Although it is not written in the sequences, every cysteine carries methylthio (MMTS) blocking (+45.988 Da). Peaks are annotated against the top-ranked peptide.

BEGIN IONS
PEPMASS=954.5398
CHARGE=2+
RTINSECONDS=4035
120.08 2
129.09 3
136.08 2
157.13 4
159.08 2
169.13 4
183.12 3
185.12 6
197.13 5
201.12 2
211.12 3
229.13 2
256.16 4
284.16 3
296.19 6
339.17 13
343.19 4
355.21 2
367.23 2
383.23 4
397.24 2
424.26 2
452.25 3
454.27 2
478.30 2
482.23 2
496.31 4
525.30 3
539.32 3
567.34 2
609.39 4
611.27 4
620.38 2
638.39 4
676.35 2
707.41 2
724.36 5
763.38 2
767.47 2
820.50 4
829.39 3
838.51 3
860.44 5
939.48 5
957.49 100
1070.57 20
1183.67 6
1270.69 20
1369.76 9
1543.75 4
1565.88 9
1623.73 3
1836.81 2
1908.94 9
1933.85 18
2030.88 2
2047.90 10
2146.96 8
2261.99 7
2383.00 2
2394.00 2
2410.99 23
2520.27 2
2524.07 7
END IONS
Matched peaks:
| m/z | ion |
|---|---|
| 197.13 | internal PV |
| 284.16 | internal SPV |
| 296.19 | internal PVV |
| 383.23 | internal SPVV |
| 539.32 | b6+ |
| 620.38 | b7-H2O+ |
| 638.39 | b7+ |
| 676.35 | y6+ |
| 707.41 | b8-H2O+ |
| 763.38 | y7+ |
| 820.50 | b9-H2O+ |
| 838.51 | b9+ |
| 860.44 | y8+ |
| 939.48 | y9-H2O+ |
| 957.49 | y9+ |
| 1070.57 | y10+ |
| 1270.69 | y12+ |
| 1369.76 | y13+ |
| 1565.88 | y15+ |
Matches:
1. ALASPVVSLLPPSAEELSK [0.99]
Mods: none | Chemical formula: C86H146N20O28 | Theoretical neutral mass: 1907.0615 Da | Intensity explained: 51% | Observed mass: 1907.065 Da

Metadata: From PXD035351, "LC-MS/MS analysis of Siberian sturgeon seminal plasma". The sample comes from Acipenser baerii. Proteomic characterisation of seminal plasma from mature male Siberian sturgeon after hormone-induced spermiation, combining gel-free LC-MS/MS with 2DE and blue native/SDS-PAGE. There are no experimental groups; six males were sampled and each sample was acquired over several MS1 scan ranges. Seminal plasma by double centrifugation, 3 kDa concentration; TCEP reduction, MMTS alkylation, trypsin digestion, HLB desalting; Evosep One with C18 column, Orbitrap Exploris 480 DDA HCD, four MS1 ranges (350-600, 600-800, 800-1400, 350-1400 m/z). Experimental condition: material: seminal plasma; treatment: LH-RH injection. The proteins were cleaved with trypsin. The mass spectrometer used for acquisition was Orbitrap Exploris 480.